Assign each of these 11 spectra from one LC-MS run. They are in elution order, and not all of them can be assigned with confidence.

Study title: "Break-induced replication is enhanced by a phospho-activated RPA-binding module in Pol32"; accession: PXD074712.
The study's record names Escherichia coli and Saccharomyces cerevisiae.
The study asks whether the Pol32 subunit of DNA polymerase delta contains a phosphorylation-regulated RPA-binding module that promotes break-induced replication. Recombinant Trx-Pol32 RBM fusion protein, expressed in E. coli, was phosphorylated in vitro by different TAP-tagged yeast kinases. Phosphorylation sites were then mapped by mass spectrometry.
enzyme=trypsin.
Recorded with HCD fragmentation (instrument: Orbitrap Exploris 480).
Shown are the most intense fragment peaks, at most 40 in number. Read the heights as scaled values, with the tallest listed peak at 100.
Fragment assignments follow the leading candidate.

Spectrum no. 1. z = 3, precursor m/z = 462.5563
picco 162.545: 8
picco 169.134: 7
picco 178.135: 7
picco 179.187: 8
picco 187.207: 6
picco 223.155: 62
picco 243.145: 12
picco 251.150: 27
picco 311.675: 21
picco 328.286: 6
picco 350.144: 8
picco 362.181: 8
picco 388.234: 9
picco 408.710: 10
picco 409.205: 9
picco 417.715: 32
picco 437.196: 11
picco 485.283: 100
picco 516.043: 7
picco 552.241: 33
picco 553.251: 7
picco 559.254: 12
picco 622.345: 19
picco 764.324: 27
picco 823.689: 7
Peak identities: 388.23 [y3+], 485.28 [y4+], 243.15 [y4++], 622.35 [y5+], 311.68 [y5++], 417.72 [y7++], 251.15 [b2+], 552.24 [b5+], 764.32 [b7+], 408.71 [y7-H2O++], 409.21 [y7-NH3++], 559.25 [y10-H2O++], 362.18 [b3-H2O+], 223.16 [a2+], 350.14 [int PDH]
Possible peptides: {"HIEGDPDHPVNR": "90%"}
Mods: none

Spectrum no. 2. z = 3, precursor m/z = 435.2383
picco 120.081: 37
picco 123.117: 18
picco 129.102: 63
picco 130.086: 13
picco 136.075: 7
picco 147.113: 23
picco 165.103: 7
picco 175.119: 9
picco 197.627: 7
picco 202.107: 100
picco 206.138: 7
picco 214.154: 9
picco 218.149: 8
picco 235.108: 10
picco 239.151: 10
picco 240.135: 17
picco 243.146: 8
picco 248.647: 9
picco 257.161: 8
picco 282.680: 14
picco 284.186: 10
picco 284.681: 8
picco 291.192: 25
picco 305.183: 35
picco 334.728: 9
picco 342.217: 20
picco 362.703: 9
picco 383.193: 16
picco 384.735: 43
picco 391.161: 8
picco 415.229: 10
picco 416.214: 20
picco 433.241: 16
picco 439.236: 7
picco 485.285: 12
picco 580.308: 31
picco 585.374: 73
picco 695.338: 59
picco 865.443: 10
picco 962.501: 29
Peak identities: 147.11 [y1+], 218.15 [y2+], 305.18 [y3+], 433.24 [y4+], 580.31 [y5+], 695.34 [y6+], 865.44 [y8+], 962.50 [y9+], 214.15 [b2+], 342.22 [b3+], 248.65 [b5++], 362.70 [b7++], 129.10 [y1-H2O+], 130.09 [y1-NH3+], 415.23 [y4-H2O+], 416.21 [y4-NH3+], 240.14 [b5-NH3++], 383.19 [int PGLD], 391.16 [int DFQ], 120.08 [imm(F)]
Possible peptides: {"AK(+14.02)QPGLDFQSAK": "85%"}
Mods: methylation on K2

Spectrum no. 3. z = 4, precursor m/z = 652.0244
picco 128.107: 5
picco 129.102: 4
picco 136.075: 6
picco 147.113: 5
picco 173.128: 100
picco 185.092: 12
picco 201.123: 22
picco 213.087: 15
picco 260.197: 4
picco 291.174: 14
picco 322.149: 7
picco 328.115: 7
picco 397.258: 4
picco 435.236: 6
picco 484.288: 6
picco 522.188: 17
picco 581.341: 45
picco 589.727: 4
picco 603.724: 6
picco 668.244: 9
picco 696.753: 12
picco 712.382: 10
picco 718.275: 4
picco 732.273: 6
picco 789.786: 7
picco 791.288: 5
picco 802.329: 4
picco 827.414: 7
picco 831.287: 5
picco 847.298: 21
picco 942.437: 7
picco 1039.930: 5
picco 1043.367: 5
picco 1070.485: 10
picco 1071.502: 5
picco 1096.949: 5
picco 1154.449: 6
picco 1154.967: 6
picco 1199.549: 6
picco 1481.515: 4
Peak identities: 147.11 [y1+], 260.20 [y2+], 397.26 [y3+], 484.29 [y4+], 581.34 [y5+], 291.17 [y5++], 712.38 [y6+], 827.41 [y7+], 942.44 [y8+], 1070.49 [y10+], 1199.55 [y11+], 1096.95 [y19++], 1154.45 [y20++], 802.33 [y21+++], 201.12 [b2+], 129.10 [y1-H2O+], 173.13 [a2+], 185.09 [int PS], 213.09 [int PD], 322.15 [int PSH], 328.12 [int PDN(+0.98)], 435.24 [int PSHI], 136.08 [imm(Y)]
Possible peptides: {"TVPDN(+0.98)GNYEHDYEGADDMPSHIK": "50%", "TVPDNGN(+0.98)YEHDYEGADDMPSHIK": "40%"}
The fragments leave the site open.

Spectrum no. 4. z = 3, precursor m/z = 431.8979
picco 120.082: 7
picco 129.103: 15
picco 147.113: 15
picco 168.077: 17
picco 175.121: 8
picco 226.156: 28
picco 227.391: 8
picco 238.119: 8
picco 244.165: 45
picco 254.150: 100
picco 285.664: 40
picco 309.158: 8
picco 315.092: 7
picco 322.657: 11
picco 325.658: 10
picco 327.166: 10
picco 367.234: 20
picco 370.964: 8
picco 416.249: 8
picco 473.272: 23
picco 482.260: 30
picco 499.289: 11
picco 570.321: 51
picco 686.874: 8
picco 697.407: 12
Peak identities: 147.11 [y1+], 244.17 [y2+], 416.25 [y4+], 473.27 [y5+], 570.32 [y6+], 285.66 [y6++], 254.15 [b2+], 367.23 [b3+], 482.26 [b4+], 129.10 [y1-H2O+], 226.16 [a2+], 327.17 [int PGTA]
Possible peptides: {"(+26.02)-LNIDQNPGTAPK": "90%"}
Mods: an acetaldehyde adduct on the N-terminus

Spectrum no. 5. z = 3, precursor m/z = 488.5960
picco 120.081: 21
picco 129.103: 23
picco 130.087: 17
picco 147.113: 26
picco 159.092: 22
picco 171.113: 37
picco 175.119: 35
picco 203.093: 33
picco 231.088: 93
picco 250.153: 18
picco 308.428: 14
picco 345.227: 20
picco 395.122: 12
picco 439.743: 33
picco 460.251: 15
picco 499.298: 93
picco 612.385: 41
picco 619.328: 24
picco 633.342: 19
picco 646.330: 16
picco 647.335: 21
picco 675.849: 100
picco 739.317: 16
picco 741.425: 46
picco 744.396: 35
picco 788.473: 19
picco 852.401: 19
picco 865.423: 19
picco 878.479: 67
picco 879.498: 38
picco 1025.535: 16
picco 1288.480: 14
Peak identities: 175.12 [y1+], 499.30 [y4+], 250.15 [y4++], 612.39 [y5+], 741.43 [y6+], 878.48 [y7+], 439.74 [y7++], 1025.54 [y8+], 647.34 [y11++], 675.85 [y12++], 171.11 [b2+], 852.40 [b8+], 120.08 [imm(F)]
Possible peptides: {"LGGPNFHEIPINR": "99%"}
Mods: none

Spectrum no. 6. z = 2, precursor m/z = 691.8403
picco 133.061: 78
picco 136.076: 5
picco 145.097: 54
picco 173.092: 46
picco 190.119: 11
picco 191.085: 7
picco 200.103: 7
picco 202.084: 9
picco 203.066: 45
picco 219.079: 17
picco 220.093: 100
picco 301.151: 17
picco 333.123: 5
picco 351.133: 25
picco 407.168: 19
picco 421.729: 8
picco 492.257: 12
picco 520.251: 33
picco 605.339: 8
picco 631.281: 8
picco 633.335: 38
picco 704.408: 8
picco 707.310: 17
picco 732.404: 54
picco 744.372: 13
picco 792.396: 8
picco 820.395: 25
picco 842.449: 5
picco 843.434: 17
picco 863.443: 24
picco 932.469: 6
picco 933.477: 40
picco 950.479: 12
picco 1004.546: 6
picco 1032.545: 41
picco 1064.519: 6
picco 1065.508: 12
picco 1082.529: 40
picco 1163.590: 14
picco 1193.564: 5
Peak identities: 133.06 [y1+], 220.09 [y2+], 351.13 [y3+], 1082.53 [y10+], 173.09 [b2+], 301.15 [b3+], 707.31 [b7+], 820.40 [b8+], 933.48 [b9+], 1032.55 [b10+], 1163.59 [b11+], 202.08 [y2-H2O+], 203.07 [y2-NH3+], 333.12 [y3-H2O+], 1064.52 [y10-H2O+], 1065.51 [y10-NH3+], 1193.56 [y11-NH3+], 145.10 [a2+], 792.40 [a8+], 1004.55 [a10+], 191.09 [int MS-CO], 200.10 [int AQ], 219.08 [int MS], 407.17 [int PGDH], 520.25 [int PGDHI], 633.34 [int PGDHIL]
Possible peptides: {"TAQPGDHILVMSN": "99%"}
Mods: none

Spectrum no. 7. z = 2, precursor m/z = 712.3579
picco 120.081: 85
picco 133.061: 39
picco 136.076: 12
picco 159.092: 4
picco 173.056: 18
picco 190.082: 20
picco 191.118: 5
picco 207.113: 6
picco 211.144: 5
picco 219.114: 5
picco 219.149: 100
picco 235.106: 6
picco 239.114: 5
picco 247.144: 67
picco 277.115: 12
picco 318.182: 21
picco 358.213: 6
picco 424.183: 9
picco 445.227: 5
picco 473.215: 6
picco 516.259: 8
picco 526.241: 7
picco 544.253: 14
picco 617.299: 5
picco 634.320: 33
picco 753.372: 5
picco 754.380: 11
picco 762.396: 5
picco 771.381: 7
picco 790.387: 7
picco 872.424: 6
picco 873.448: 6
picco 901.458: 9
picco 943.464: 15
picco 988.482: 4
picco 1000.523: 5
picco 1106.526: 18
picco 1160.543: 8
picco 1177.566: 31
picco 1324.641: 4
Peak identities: 133.06 [y1+], 190.08 [y2+], 277.12 [y3+], 424.18 [y4+], 634.32 [y6+], 771.38 [y7+], 872.42 [y8+], 943.46 [y9+], 1106.53 [y10+], 1177.57 [y11+], 1324.64 [y12+], 247.14 [b2+], 318.18 [b3+], 790.39 [b7+], 1000.52 [b9+], 173.06 [y2-NH3+], 617.30 [y6-NH3+], 753.37 [y7-H2O+], 1160.54 [y11-NH3+], 219.15 [a2+], 762.40 [a7+], 191.12 [int FA-CO], 207.11 [int AY-CO], 211.14 [int PI], 219.11 [int FA], 235.11 [int AY], 239.11 [int TH], 358.21 [int PIF], 473.22 [int YATH], 120.08 [imm(F)], 136.08 [imm(Y)]
Possible peptides: {"VFAYATHPIFSGN": "90%"}
Mods: none

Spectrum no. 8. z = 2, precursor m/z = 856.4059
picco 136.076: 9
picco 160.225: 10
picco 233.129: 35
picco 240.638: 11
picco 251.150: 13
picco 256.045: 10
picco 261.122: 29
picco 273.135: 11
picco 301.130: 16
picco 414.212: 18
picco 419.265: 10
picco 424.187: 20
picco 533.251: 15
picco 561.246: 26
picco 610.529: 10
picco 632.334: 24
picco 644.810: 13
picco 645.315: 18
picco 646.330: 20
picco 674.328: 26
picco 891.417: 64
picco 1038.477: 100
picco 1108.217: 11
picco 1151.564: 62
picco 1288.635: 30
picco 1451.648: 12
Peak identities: 632.33 [y5+], 891.42 [y8+], 1038.48 [y9+], 1151.56 [y10+], 1288.64 [y11+], 644.81 [y11++], 261.12 [b2+], 424.19 [b3+], 561.25 [b4+], 674.33 [b5+], 233.13 [a2+], 533.25 [a4+], 646.33 [a5+], 251.15 [int HL], 273.14 [int YH-CO], 301.13 [int YH], 414.21 [int YHL], 136.08 [imm(Y)], 645.32 [y11++ isotope]
Possible peptides: {"PYYHLFGSDELSQR": "90%"}
Mods: none

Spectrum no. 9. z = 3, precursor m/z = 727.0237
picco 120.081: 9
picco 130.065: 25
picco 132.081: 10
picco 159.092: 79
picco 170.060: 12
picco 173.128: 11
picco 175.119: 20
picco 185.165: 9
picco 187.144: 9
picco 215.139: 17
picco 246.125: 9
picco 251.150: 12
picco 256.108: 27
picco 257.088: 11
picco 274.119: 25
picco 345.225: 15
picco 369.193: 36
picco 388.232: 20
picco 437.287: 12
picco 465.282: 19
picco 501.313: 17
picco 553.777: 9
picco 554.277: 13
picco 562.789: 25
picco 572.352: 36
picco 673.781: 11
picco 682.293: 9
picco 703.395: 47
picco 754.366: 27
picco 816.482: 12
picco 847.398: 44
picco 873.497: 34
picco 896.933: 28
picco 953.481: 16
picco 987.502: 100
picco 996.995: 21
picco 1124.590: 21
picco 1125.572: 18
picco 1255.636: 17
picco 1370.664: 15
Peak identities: 175.12 [y1+], 388.23 [y4+], 501.31 [y5+], 572.35 [y6+], 703.40 [y7+], 816.48 [y8+], 873.50 [y9+], 1124.59 [y11+], 1255.64 [y12+], 1370.66 [y13+], 754.37 [y14++], 847.40 [y16++], 896.93 [y17++], 953.48 [y18++], 997.00 [y19++], 274.12 [b2+], 682.29 [b12++], 256.11 [b2-H2O+], 369.19 [b3-H2O+], 673.78 [b12-NH3++], 246.13 [a2+], 159.09 [imm(W)]
Possible peptides: {"WSLVGEHN(+0.98)MHNGLMAIAAAR": "50%", "WSLVGEHNMHN(+0.98)GLMAIAAAR": "45%"}
The fragments leave the site open.

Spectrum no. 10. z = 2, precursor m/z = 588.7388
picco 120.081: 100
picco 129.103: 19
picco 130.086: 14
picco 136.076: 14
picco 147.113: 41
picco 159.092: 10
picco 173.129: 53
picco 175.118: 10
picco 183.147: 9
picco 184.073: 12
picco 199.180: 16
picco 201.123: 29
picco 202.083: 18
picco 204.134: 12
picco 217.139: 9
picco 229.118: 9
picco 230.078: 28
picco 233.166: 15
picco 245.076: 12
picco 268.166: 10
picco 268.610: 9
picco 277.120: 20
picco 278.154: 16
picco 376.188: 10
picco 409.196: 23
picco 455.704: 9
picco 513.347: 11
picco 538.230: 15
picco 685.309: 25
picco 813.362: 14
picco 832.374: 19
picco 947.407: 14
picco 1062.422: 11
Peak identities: 147.11 [y1+], 278.15 [y2+], 409.20 [y3+], 538.23 [y4+], 685.31 [y5+], 832.37 [y6+], 947.41 [y7+], 1062.42 [y8+], 230.08 [b2+], 129.10 [y1-H2O+], 130.09 [y1-NH3+], 202.08 [a2+], 277.12 [int FE], 120.08 [imm(F)]
Possible peptides: {"NDDFFEMMK": "99%"}
Mods: none

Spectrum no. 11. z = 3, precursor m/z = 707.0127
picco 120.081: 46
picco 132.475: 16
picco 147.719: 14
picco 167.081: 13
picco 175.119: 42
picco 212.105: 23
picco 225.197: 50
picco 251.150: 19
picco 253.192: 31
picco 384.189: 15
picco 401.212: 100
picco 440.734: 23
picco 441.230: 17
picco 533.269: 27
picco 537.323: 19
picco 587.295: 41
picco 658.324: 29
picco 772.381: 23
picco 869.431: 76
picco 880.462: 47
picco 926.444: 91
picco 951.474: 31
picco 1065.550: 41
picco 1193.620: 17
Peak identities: 175.12 [y1+], 401.21 [y3+], 587.30 [y4+], 658.32 [y5+], 772.38 [y6+], 869.43 [y7+], 926.44 [y8+], 253.19 [b2+], 537.32 [b4+], 880.46 [b7+], 440.73 [b7++], 1065.55 [b9+], 533.27 [b9++], 384.19 [y3-NH3+], 225.20 [a2+], 212.11 [int PN], 251.15 [int HL], 120.08 [imm(F)]
Possible peptides: {"(+26.02)-LLFHLDDANQGPNAWPER": "85%"}
Mods: an acetaldehyde adduct on the N-terminus